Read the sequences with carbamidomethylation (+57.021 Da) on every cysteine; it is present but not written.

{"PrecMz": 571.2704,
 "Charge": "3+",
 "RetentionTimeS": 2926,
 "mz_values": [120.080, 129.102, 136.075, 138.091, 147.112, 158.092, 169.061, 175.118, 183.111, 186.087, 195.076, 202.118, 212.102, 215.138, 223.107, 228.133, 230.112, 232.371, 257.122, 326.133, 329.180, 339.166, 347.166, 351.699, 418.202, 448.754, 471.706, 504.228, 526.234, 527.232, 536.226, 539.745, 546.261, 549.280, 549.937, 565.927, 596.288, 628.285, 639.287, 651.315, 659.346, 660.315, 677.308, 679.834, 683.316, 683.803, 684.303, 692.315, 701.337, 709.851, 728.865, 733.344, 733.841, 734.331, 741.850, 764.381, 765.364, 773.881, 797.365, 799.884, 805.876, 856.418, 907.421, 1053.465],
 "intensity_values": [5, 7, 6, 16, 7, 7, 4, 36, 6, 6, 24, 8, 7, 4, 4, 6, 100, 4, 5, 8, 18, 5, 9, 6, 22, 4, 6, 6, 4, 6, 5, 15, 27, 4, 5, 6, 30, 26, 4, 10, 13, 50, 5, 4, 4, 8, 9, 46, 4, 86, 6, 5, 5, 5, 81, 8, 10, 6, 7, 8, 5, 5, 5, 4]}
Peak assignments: y(1)-NH3 (158.092) | y(1) (175.118) | a(2) (202.118) | b(2)-H2O (212.102) | QV internal (228.133) | b(2) (230.112) | QAG internal (257.122) | b(3) (329.180) | y(3) (347.166) | y(4) (418.202) | y(9)-CH4SO++ (504.228) | y(9)++ (536.226) | y(5) (546.261) | prec-CH4SO+++ (549.937) | y(11)-CH4SO++ (596.288) | y(11)++ (628.285) | y(6) (659.346) | y(12)-CH4SO++ (660.315) | y(12)-H2O++ (683.316) | y(12)-NH3++ (683.803) | y(12)-NH3++ 13C (684.303) | y(12)++ (692.315) | y(13)-CH4SO++ (709.851) | y(13)++ (741.850) | y(14)-CH4SO++ (773.881) | y(14)-NH3++ (797.365) | y(14)++ (805.876) | y(8)-CH4SO (856.418) | b(9) (1053.465)
Candidates, best first: {"TQVQLAENM[Oxidation]LQAGDR with a sodium ion in place of a proton (+21.982 Da) (unlocalised)": 0.90}
Protein: Putative iron/lead transporter (NVIE_013460, A0A060HJ83)
Taxon: Nitrososphaera viennensis
Observed mass: 1710.789 Da

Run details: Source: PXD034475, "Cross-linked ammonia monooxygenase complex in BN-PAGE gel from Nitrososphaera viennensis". The origin of the sample is Nitrososphaera viennensis EN76. Sample conditions: strain: EN76; material: membrane protein complex (ammonia monooxygenase band); treatment: DSSO cross-linking; medium: freshwater medium with ammonium chloride and pyruvate, continuous culture; extract: DDM membrane extract, BN-PAGE band 7. Protein digestion was performed with trypsin. Instrument = Q Exactive HF; fragmentation = HCD.